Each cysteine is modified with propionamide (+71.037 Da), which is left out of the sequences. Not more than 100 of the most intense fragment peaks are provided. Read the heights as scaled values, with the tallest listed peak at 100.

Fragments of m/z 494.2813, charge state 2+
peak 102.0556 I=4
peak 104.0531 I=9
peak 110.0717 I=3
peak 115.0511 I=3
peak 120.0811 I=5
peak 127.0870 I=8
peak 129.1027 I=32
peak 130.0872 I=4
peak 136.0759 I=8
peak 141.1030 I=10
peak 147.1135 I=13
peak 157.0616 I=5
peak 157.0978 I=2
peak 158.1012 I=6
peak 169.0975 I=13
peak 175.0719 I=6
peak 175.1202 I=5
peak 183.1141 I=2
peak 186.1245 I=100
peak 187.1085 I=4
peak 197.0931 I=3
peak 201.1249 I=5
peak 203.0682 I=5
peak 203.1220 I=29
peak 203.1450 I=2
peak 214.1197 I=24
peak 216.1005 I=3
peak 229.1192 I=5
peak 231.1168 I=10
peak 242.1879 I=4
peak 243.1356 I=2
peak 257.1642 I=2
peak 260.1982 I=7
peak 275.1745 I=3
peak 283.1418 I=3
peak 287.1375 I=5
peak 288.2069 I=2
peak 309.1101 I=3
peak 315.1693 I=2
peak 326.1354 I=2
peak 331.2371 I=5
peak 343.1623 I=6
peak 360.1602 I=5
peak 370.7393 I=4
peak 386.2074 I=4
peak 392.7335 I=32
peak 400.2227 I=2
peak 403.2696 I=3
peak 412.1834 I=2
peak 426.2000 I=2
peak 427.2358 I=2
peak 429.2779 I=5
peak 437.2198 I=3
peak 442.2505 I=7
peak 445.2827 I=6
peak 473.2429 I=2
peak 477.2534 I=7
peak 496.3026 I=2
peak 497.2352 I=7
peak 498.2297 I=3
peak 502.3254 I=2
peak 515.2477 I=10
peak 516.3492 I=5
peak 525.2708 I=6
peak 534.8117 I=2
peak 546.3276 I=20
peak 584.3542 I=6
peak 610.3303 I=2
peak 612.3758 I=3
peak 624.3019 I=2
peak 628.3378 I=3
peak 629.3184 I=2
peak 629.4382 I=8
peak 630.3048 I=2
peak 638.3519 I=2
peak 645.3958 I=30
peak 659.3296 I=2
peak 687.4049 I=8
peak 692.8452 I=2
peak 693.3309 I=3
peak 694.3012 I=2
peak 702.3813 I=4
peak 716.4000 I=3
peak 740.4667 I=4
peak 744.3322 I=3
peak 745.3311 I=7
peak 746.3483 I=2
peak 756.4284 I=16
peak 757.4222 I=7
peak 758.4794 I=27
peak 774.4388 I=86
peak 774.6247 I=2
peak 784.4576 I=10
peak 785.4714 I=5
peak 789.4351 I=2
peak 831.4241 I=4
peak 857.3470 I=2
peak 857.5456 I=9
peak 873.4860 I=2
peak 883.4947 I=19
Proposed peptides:
1. NVEVTNALK [firm, 99%]
Theoretical neutral mass: 986.5397 Da; Matched intensity: 49%; Backbone bonds with an ion: 7 of 8; Observed mass: 986.548 Da; Residues the ladder does not order: N1-V2
Explained peaks: y1 147.1135; y2 260.1982; y3 331.2371; y4 445.2827; y5 546.3276; y6 645.3958; y7 774.4388; b2 214.1197; b3 343.1623; y1-H2O 129.1027; y1-NH3 130.0872; y2-H2O 242.1879; y7-H2O 756.4284; b2-NH3 197.0931; b3-NH3 326.1354; b5-H2O 525.2708; a2 186.1245; a3 315.1693; internal VT-H2O 183.1141; internal VT 201.1249; internal TN 216.1005; internal VE 229.1192; internal TNA 287.1375; internal VTNA 386.2074; internal TNAL 400.2227; imm. E 102.0556
Probably co-isolated: MVELLKQK (2+), giving b2 231.1168; y2 275.1745; b3 360.1602; y3 403.2696; b4 473.2429; y4 516.3492; y5 629.4382; y6 758.4794; y7 857.5456

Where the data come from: The biological material was derived from Desulfofundulus sp. TPOSR. The peptides result from digestion with trypsin. Instrument: Orbitrap Exploris 480, HCD.